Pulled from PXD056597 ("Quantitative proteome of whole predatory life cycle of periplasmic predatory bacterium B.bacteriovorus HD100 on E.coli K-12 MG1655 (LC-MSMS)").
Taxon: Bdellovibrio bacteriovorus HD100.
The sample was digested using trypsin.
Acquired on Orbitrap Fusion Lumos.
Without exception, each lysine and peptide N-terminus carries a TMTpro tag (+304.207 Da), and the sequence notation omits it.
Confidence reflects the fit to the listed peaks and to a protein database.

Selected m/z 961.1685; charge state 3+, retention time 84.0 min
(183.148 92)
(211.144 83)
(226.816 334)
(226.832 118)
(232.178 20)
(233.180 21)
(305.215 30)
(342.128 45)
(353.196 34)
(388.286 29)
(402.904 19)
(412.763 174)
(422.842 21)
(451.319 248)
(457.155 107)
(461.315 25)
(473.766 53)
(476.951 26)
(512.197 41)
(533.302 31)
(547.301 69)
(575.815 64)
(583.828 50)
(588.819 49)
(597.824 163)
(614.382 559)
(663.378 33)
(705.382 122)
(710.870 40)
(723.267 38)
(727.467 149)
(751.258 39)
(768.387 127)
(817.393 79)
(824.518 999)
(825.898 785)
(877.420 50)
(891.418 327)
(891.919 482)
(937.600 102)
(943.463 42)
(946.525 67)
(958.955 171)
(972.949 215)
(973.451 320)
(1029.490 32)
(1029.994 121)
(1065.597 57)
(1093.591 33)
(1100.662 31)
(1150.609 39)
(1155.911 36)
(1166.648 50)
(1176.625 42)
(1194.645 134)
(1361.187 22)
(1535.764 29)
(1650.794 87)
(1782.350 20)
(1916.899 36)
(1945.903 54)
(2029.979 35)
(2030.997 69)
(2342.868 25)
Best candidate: REDLQFTPEDDMYLPLYK, almost certain, 99%
Mods: only the fixed ones
Calculated mass: 2880.4865 Da
Intensity explained: 79%
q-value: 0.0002
Protein match: Coenzyme F420:L-glutamate ligase-like domain-containing protein (Bd1262, Q6MNJ1)
Protein positions: 219-236
Precursor neutral mass: 2880.484 Da
Ion assignments: 183.148 internal-LP-CO, 211.144 internal-LP, 305.215 cleaved tag, 342.128 internal-PED, 353.196 b3²⁺, 412.763 y4²⁺, 451.319 y1, 457.155 internal-PEDD, 461.315 b1, 473.766 b5²⁺, 547.301 b6²⁺, 588.819 b7-H2O²⁺, 597.824 b7²⁺, 614.382 y2, 705.382 b3, 710.870 b9²⁺, 727.467 y3, 751.258 internal-PEDDMY, 768.387 b10²⁺, 824.518 y4, 825.898 b11²⁺, 891.418 b12²⁺, 891.919 b12²⁺ M+1, 937.600 y5, 946.525 b5, 972.949 b13²⁺, 973.451 b13²⁺ M+1, 1029.490 b14²⁺, 1065.597 a6, 1093.591 b6, 1100.662 y6, 1166.648 a7, 1176.625 b7-H2O, 1194.645 b7, 1535.764 b10, 1650.794 b11